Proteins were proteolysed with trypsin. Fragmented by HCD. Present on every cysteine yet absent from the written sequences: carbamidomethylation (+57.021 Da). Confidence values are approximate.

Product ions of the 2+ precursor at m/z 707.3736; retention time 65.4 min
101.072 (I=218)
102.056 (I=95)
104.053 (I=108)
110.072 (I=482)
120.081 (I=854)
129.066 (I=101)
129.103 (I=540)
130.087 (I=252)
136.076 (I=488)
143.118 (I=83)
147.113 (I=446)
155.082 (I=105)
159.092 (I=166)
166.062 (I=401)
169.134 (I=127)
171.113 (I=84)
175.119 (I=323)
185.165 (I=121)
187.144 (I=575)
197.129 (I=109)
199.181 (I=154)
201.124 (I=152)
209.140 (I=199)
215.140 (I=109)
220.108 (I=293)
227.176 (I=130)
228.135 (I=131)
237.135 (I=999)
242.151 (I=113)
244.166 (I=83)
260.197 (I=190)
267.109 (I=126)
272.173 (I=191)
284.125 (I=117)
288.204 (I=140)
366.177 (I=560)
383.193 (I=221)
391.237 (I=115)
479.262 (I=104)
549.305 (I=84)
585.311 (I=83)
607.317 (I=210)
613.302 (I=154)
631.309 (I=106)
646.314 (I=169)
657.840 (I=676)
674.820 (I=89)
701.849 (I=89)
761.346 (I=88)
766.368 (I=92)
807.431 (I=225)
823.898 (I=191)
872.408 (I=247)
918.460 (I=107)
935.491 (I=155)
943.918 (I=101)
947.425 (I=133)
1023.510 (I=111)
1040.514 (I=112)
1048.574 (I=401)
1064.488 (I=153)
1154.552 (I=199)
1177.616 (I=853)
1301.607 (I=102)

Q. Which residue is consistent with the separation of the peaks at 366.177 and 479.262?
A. Observed difference: 113.085. Matching residue: leucine or isoleucine (L/I). Residue mass: 113.084.

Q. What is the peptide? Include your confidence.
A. VHELQSLSEMLK (confident, 99%)

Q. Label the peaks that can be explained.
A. immonium Q (101.07), immonium E (102.06), immonium M (104.05), immonium H (110.07), y1-H2O (129.10), y1-NH3 (130.09), y1 (147.11), SL internal (201.12), a2 (209.14), b2 (237.14), LQ internal (242.15), y2 (260.20), HE internal (267.11), b3 (366.18), y3 (391.24), b4 (479.26), b5 (607.32), y11(2+) (657.84), b7 (807.43), y8-NH3 (918.46), y8 (935.49), b9 (1023.51), y9 (1048.57), b10 (1154.55), y10 (1177.62)